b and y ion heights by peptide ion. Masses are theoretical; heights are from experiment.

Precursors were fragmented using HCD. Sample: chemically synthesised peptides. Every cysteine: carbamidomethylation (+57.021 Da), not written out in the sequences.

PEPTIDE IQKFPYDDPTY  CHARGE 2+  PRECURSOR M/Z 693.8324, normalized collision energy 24
182.081	19	y(1)
242.150	82	b(2)
283.129	13	y(2)
370.245	32	b(3)
380.182	84	y(3)
446.732	1	b(7)^2
495.209	22	y(4)
504.245	7	b(8)^2
517.313	82	b(4)
552.772	12	b(9)^2
603.295	51	b(10)^2
610.235	5	y(5)
614.366	7	b(5)
637.290	21	y(10)^2
773.299	10	y(6)
777.429	11	b(6)
870.352	91	y(7)
892.456	24	b(7)
1007.483	69	b(8)
1017.420	46	y(8)
1104.536	2	b(9)
1145.515	100	y(9)
1205.584	11	b(10)
1273.573	12	y(10)

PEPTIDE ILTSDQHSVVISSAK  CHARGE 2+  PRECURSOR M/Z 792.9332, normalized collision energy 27
147.113	9	y(1)
218.150	5	y(2)
227.175	23	b(2)
305.182	9	y(3)
328.223	9	b(3)
392.214	27	y(4)
505.298	14	y(5)
530.282	5	b(5)
604.366	14	y(6)
629.325	23	y(12)^2
679.849	100	y(13)^2
703.435	5	y(7)
736.391	32	y(14)^2
790.467	23	y(8)
795.400	14	b(7)
882.432	5	b(8)
927.526	23	y(9)
981.500	9	b(9)
1055.584	9	y(10)
1080.568	18	b(10)
1170.611	9	y(11)
1193.652	14	b(11)
1257.643	14	y(12)
1358.691	23	y(13)

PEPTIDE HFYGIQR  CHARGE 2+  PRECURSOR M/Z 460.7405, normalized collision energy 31
175.119	15	y(1)
285.135	47	b(2)
303.178	2	y(2)
416.262	2	y(3)
448.198	2	b(3)
473.283	23	y(4)
505.219	3	b(4)
618.303	3	b(5)
636.346	100	y(5)
783.415	82	y(6)

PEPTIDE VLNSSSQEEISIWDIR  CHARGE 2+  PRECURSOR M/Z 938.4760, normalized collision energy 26
175.119	19	y(1)
213.160	21	b(2)
288.203	44	y(2)
327.203	20	b(3)
403.230	31	y(3)
414.235	10	b(4)
589.309	71	y(4)
702.393	19	y(5)
716.357	4	b(7)
789.425	100	y(6)
832.400	10	y(14)^2
845.400	11	b(8)
902.509	32	y(7)
974.443	14	b(9)
1031.552	45	y(8)
1087.527	5	b(10)
1160.595	42	y(9)
1174.559	6	b(11)
1288.653	22	y(10)
1375.685	30	y(11)
1462.717	13	y(12)
1549.749	11	y(13)

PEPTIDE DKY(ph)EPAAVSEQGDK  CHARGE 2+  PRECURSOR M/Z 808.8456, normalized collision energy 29
147.113	9	y(1)
244.129	18	b(2)
262.140	4	y(2)
319.161	14	y(3)
447.220	12	y(4)
487.159	33	b(3)
576.262	7	y(5)
616.201	43	b(4)
663.294	47	y(6)
713.254	4	b(5)
751.332	17	y(13)^2
762.363	19	y(7)
784.291	8	b(6)
833.400	23	y(8)
855.328	13	b(7)
904.437	10	y(9)
954.397	14	b(8)
1001.490	100	y(10)
1130.532	20	y(11)
1170.471	4	b(10)
1373.562	16	y(12)

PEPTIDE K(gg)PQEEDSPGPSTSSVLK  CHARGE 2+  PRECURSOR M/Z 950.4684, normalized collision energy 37
147.113	36	y(1)
260.197	39	y(2)
340.198	39	b(2)
359.265	9	y(3)
446.297	15	y(4)
468.257	35	b(3)
533.329	23	y(5)
590.267	6	b(10)^2
597.299	17	b(4)
634.377	11	y(6)
726.342	13	b(5)
818.462	23	y(8)
841.369	17	b(6)
875.483	28	y(9)
928.401	37	b(7)
972.536	100	y(10)
1059.568	49	y(11)
1082.475	31	b(9)
1174.595	20	y(12)
1303.638	17	y(13)
1432.680	15	y(14)
1657.792	5	y(16)

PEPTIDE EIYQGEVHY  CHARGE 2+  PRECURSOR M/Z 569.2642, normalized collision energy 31
182.081	9	y(1)
243.134	39	b(2)
319.140	99	y(2)
366.669	6	y(6)^2
406.197	4	b(3)
418.208	27	y(3)
448.201	17	y(7)^2
547.251	7	y(4)
604.273	100	y(5)
732.331	24	y(6)
895.394	57	y(7)

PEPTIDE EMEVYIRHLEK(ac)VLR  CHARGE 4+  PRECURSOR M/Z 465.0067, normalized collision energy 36
175.119	22	y(1)
261.090	6	b(2)
288.203	14	y(2)
387.271	15	y(3)
456.942	13	y(10)^3
468.785	6	y(7)^2
489.965	6	y(11)^3
546.835	26	y(8)^2
557.377	32	y(4)
603.378	39	y(9)^2
684.909	100	y(10)^2
686.420	29	y(5)
734.443	20	y(11)^2
798.965	10	y(12)^2
799.504	15	y(6)
936.562	10	y(7)

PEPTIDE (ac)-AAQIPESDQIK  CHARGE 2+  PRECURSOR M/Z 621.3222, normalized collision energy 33
147.113	4	y(1)
185.092	39	b(2)
260.197	2	y(2)
313.151	52	b(3)
388.255	5	y(3)
408.709	13	y(7)^2
426.235	6	b(4)
503.282	3	y(4)
590.314	12	y(5)
719.357	4	y(6)
816.410	100	y(7)
929.494	11	y(8)

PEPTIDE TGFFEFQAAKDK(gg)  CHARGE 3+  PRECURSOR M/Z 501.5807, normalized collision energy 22
131.081	11	y(1)^2
159.076	36	b(2)
261.156	8	y(1)
288.161	4	y(4)^2
306.145	37	b(3)
323.680	9	y(5)^2
376.183	11	y(2)
387.709	10	y(6)^2
453.213	12	b(4)
461.243	20	y(7)^2
504.278	21	y(3)
525.764	21	y(8)^2
575.315	56	y(4)
582.256	42	b(5)
599.299	92	y(9)^2
621.793	4	b(11)^2
646.352	100	y(5)
672.833	68	y(10)^2
701.344	34	y(11)^2
729.324	22	b(6)
774.410	16	y(6)
857.383	13	b(7)
921.479	12	y(7)
928.420	3	b(8)
999.457	1	b(9)
1050.521	4	y(8)

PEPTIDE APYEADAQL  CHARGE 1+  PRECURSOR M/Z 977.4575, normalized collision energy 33
169.097	39	b(2)
260.160	5	y(2)
332.160	30	b(3)
461.203	100	b(4)
532.240	24	b(5)
647.267	50	b(6)
718.304	15	b(7)
846.363	6	b(8)
906.420	2	y(8)

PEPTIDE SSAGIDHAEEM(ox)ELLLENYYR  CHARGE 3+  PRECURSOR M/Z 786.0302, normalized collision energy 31
175.071	10	b(2)
175.119	14	y(1)
246.108	2	b(3)
303.130	6	b(4)
338.182	10	y(2)
416.214	2	b(5)
429.211	2	y(6)^2
499.215	5	b(10)^2
501.246	9	y(3)
531.241	1	b(6)
572.732	23	b(11)^2
615.289	44	y(4)
637.254	42	b(12)^2
668.300	5	b(7)
693.796	9	b(13)^2
739.337	7	b(8)
744.331	79	y(5)
750.338	2	b(14)^2
857.415	100	y(6)
868.380	17	b(9)
913.425	1	y(14)^2
970.499	73	y(7)
997.422	18	b(10)
1055.991	2	y(17)^2
1083.583	12	y(8)
1091.510	2	y(18)^2
1144.458	9	b(11)
1212.626	7	y(9)
1273.500	27	b(12)
1386.584	10	b(13)
1499.668	3	b(14)